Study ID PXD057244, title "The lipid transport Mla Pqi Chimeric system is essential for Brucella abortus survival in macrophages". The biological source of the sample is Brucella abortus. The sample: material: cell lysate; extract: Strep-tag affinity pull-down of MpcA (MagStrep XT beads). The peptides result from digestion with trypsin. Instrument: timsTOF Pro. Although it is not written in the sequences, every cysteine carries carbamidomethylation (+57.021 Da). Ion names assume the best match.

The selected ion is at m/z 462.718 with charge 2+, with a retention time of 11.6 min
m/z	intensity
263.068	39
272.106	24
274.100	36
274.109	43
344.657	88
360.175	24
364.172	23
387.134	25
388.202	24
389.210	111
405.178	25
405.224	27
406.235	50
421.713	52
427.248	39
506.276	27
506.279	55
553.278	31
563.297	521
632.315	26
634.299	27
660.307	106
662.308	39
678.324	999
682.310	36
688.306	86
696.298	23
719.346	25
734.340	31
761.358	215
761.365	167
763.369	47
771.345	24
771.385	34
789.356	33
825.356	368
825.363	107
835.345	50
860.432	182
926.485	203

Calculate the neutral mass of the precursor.
That works out to 923.421 Da: (m/z − 1.00728) × 2.

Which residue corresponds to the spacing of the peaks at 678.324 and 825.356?
Here the gap is 147.032, a match for methionine (M) with oxidation with its residue mass of 147.035.

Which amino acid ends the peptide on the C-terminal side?
That is arginine (R).

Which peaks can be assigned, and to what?
263.068 internal M[Oxidation]D
388.202 y3-NH3
405.224 y3
506.276 y4
563.297 y5
660.307 y6-H2O
678.324 y6
761.358 y7-CH4SO
825.356 y7

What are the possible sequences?
VM[Oxidation]DGTMVR 99%